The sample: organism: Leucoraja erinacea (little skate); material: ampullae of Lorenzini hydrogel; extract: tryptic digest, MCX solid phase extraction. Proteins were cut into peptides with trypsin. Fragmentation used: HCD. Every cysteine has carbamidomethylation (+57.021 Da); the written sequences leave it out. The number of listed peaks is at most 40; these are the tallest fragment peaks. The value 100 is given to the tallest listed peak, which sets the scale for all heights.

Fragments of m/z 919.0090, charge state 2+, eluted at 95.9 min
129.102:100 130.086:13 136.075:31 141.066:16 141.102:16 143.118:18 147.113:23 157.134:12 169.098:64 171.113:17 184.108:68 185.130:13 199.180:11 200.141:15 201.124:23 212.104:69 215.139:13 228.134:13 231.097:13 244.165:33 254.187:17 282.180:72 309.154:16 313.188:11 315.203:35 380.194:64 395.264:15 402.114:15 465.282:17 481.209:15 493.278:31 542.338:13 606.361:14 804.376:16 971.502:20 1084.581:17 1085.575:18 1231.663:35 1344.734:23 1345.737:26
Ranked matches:
1. [Delta:H(2)C(2)]-NAPAIIFIDELDAIAPK (90%)
Mass error: +0.1 ppm | Intensity explained: 77% | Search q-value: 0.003
Fragment assignments:
- y1, 147.113
- y2, 244.165
- y3, 315.203
- y9, 971.502
- y10, 1084.581
- y11, 1231.663
- y12, 1344.734
- b1, 141.066
- b2, 212.104
- b3, 309.154
- b4, 380.194
- b5, 493.278
- b6, 606.361
- y1-H2O, 129.102
- y1-NH3, 130.086
- a2, 184.108
- a5, 465.282
- internal AP-CO, 141.102
- internal AI-CO, 157.134
- internal AP, 169.098
- internal AI, 185.130
- internal PAI, 282.180
- internal PAII, 395.264
- internal PAIIF, 542.338
- y12 M+1, 1345.737